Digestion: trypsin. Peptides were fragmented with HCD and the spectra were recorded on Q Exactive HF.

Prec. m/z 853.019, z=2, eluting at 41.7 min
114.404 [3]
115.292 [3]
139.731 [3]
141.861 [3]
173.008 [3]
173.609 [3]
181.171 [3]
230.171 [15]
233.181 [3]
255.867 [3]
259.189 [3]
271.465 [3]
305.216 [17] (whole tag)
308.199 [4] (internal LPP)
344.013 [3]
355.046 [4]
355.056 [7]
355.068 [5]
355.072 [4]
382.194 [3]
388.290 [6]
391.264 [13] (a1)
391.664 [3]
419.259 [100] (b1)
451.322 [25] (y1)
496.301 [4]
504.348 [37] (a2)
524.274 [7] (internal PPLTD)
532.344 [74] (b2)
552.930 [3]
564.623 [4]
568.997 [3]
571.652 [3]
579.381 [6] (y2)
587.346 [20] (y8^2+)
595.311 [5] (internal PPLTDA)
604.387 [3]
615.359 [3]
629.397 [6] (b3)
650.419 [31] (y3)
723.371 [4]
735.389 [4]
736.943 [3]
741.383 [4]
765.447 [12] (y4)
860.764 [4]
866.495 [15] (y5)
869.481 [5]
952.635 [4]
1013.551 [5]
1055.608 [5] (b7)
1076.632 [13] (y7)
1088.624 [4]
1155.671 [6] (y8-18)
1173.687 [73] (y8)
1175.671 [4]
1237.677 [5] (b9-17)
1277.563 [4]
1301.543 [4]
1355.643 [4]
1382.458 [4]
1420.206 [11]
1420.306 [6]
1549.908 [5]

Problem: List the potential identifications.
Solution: {"(+304.21)-NLPPLTDAQK(+304.21)": "99%"}

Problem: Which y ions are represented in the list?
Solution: y1, y2, y3, y4, y5, y7 and y8.

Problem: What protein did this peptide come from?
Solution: COP9 signalosome complex subunit 7a (Cops7a, Q9CZ04), residues 84 to 93.

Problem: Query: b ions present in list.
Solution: b1, b2, b3 and b7.

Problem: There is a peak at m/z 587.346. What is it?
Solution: The peak at m/z 587.346 is the ion y8^2+, which here means the last 8 residues (PPLTDAQK), charge 2+.